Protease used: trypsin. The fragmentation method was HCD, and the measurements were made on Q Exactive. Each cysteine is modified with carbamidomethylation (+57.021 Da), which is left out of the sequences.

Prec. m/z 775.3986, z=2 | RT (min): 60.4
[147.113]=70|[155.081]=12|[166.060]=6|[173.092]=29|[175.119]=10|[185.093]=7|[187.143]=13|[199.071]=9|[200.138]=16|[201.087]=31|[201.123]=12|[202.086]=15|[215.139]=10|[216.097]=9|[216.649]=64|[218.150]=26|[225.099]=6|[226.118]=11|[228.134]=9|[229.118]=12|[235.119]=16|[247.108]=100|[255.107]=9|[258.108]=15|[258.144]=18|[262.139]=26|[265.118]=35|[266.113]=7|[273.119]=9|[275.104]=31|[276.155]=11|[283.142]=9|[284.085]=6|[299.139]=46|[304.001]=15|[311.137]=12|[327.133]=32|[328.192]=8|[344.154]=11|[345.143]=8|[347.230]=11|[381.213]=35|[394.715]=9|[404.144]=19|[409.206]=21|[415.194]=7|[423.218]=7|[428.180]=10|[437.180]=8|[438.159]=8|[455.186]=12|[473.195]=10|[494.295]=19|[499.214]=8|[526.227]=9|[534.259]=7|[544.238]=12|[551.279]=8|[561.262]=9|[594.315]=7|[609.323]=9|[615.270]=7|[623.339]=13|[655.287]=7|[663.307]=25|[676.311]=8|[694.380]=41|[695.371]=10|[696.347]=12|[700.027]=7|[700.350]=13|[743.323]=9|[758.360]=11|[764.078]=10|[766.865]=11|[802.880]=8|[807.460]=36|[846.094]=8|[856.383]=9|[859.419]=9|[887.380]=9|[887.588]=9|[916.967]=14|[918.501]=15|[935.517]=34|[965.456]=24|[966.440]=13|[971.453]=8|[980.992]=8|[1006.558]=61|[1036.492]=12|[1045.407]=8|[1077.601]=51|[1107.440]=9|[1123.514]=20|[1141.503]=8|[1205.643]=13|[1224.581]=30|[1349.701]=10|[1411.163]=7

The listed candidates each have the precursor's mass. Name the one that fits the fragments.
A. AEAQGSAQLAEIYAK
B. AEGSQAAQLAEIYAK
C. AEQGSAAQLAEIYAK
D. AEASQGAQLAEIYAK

Answer: B, AEGSQAAQLAEIYAK. A count of matched b and y ions gives 14 for A, 19 for B, 16 for C and 14 for D.

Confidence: 99%
Peak labels: y1 147.113, y2 218.150, y3 381.213, y4 494.295, y5 623.339, y6 694.380, y7 807.460, y8 935.517, y9 1006.558, y10 1077.601, y11 1205.643, y13 1349.701, b2 201.087, b3 258.108, b4 345.143, b5 473.195, b6 544.238, b7 615.270, b8 743.323, y2-H2O 200.138, y2-NH3 201.123, y8-NH3 918.501, y11-H2O²⁺ 594.315, b4-H2O 327.133, b5-H2O 455.186, b6-H2O 526.227, a2 173.092, internal GSQ-H2O 255.107, internal GSQ 273.119, internal GSQA 344.154